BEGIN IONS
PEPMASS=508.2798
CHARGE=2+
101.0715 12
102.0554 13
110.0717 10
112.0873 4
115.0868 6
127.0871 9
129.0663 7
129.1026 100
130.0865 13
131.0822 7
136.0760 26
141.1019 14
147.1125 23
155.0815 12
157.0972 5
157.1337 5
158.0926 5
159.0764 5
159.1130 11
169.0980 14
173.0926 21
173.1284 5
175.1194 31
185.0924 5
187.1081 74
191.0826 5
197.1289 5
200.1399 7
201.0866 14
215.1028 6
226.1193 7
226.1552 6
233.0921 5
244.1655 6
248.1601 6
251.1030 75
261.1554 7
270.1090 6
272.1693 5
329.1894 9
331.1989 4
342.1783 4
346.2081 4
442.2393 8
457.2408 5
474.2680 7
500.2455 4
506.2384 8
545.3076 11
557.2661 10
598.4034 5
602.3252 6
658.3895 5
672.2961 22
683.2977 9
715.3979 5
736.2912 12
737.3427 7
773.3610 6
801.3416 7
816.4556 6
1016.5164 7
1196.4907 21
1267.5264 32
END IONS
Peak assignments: y1 +K 147.1125; y2 +N 261.1554; y4 +NV 474.2680; y5 +Q 602.3252; b2 +VS 187.1081; y1-H2O 129.1026; y1-NH3 130.0865; y4-NH3 457.2408; b2-H2O 169.0980; a2 159.1130; int. QNV 342.1783; Q immonium 101.0715
Possible peptides:
  VSNIQNVNK, probability 0.99
Elemental formula: C42H74N14O15; Calculated mass: 1014.5458 Da; Precursor error: -0.7 ppm; Matched intensity: 34%; Species: Homo sapiens

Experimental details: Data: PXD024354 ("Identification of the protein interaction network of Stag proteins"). The sample was sourced from Homo sapiens. Recorded for this sample: strain: HCT116 RAD21-mAID-mClover OsTIR1; material: chromatin-bound protein immunoprecipitate. Digestion: trypsin. The mass spectrometer used for acquisition was Q Exactive. Peaks come from MaxQuant's processed lists, in which most multiply charged fragments are given as 1+.